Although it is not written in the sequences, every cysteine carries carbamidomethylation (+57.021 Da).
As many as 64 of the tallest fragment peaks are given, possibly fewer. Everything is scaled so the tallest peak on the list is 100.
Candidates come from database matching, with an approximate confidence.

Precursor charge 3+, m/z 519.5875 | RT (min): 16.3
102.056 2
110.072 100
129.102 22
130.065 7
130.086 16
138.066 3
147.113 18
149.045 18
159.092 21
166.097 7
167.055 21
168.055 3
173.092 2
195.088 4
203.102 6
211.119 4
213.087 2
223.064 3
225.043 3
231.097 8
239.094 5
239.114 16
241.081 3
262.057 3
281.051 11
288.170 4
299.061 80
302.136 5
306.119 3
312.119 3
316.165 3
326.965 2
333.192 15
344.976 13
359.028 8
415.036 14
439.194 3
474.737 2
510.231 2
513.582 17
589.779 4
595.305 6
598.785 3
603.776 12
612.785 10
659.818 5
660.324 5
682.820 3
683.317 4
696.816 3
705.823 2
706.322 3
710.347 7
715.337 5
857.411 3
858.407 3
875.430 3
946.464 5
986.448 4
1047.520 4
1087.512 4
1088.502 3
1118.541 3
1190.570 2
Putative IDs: no reliable match
Neutral mass: 1555.741 Da

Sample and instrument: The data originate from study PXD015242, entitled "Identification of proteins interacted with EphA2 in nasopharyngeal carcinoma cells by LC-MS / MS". The sample derives from Homo sapiens. Experimental condition: strain: 5-8F nasopharyngeal carcinoma cell line; material: cell lysate; health: nasopharyngeal carcinoma; extract: anti-EphA2 co-immunoprecipitate, SDS-PAGE in-gel tryptic digest. Peptides were produced with trypsin as the protease. MS instrument: Q Exactive | fragmentation: HCD.